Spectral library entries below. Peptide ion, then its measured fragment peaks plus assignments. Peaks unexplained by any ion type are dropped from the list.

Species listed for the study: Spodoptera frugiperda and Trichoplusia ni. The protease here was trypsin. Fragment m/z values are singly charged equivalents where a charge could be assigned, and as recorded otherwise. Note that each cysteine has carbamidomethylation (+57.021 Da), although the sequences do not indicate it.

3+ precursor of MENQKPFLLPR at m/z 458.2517
> (120.081,4) (F immonium)
> (175.119,7) (y(1))
> (233.096,11) (a(2))
> (243.110,7) (int(NQ))
> (255.144,3) (y(2)-NH3)
> (261.091,6) (b(2))
> (272.172,8) (y(2))
> (385.255,5) (y(3))
> (491.300,2) (y(8)-NH3 2+)
> (498.340,9) (y(4))
> (548.317,2) (y(9)-NH3 2+)
> (645.405,6) (y(5))
> (742.462,100) (y(6))
> (870.560,12) (y(7))
> (1112.661,7) (y(9))
> (1223.683,10) (y(10)-H2O)
> (1241.702,7) (y(10))
Probability: 0.99

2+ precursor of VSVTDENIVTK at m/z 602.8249
> (129.102,13) (y(1)-H2O)
> (130.087,3) (y(1)-NH3)
> (147.113,5) (y(1))
> (159.113,28) (a(2))
> (173.128,6) (int(VT-CO))
> (187.108,26) (b(2))
> (201.122,5) (int(VT))
> (248.162,13) (y(2))
> (268.167,7) (b(3)-H2O)
> (347.231,6) (y(3))
> (460.169,5) (int(TDEN))
> (460.313,5) (y(4))
> (703.394,12) (y(6))
> (818.431,32) (y(7))
> (919.473,100) (y(8))
> (1018.545,25) (y(9))
> (1105.579,48) (y(10))
Probability: 0.99

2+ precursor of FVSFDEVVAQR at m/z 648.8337
> (120.081,65) (F immonium)
> (175.119,8) (y(1))
> (219.150,61) (a(2))
> (229.121,6) (int(EV))
> (235.107,7) (int(SF))
> (247.144,20) (b(2))
> (473.284,12) (y(4))
> (572.358,10) (y(5))
> (701.398,12) (y(6))
> (816.421,33) (y(7))
> (1050.526,100) (y(9))
Probability: 0.99

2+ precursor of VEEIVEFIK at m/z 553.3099
> (120.081,44) (F immonium)
> (129.103,20) (y(1)-H2O)
> (130.086,14) (y(1)-NH3)
> (147.113,26) (y(1))
> (201.123,100) (a(2))
> (215.139,9) (int(EI-CO))
> (229.118,50) (b(2))
> (243.133,8) (int(EI))
> (249.124,7) (int(EF-CO))
> (259.091,8) (int(EE))
> (260.197,12) (y(2))
> (277.119,7) (int(EF))
> (324.192,7) (int(EIV-H2O))
> (342.200,10) (int(EIV))
> (358.161,10) (b(3))
> (376.188,11) (int(VEF))
> (407.265,14) (y(3))
> (471.246,11) (b(4))
> (536.307,14) (y(4))
> (635.375,16) (y(5))
> (748.464,10) (y(6))
> (877.506,15) (y(7))
> (1006.543,7) (y(8))
Probability: 0.99